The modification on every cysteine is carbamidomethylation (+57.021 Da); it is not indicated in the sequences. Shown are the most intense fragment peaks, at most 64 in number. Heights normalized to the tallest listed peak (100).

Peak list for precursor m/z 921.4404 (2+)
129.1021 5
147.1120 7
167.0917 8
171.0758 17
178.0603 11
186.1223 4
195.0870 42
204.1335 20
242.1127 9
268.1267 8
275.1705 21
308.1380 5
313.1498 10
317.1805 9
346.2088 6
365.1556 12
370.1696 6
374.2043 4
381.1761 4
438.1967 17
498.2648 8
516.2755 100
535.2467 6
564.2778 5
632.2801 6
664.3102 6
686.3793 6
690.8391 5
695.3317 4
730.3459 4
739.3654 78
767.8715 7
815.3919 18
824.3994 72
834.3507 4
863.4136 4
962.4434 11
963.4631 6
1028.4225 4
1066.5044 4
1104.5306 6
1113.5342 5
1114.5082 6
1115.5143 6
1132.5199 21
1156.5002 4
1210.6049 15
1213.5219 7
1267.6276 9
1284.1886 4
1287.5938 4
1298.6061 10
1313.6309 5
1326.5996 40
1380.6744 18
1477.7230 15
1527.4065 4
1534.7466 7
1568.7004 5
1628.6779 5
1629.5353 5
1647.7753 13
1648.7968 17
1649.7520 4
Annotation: 129.10 y1-H2O; 147.11 y1; 167.09 a2; 171.08 P(+15.99)G internal; 186.12 y2-H2O; 195.09 b2; 204.13 y2; 242.11 P(+15.99)GA internal; 268.13 P(+15.99)GP internal; 275.17 y3; 308.14 b3; 313.15 P(+15.99)GAA internal; 346.21 y4; 365.16 b4; 370.17 P(+15.99)GAAG internal; 381.18 P(+15.99)GPP(+15.99) internal; 438.20 P(+15.99)GPP(+15.99)G internal; 516.28 y6; 535.25 P(+15.99)GPP(+15.99)GP internal; 632.28 b7; 686.38 y8; 690.84 y15(2+); 739.37 y16(2+); 767.87 y17(2+); 815.39 y18-H2O(2+); 824.40 y18(2+); 1156.50 b12; 1210.60 y13; 1213.52 b13; 1267.63 y14; 1298.61 a14; 1326.60 b14; 1380.67 y15; 1477.72 y16; 1534.75 y17; 1647.78 y18
Best hit: GHP(+15.99)GPP(+15.99)GPP(+15.99)GEQGLP(+15.99)GAAGK (75%)
Observed mass: 1840.866 Da

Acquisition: The sample was digested using trypsin. Measured on LTQ Orbitrap Velos.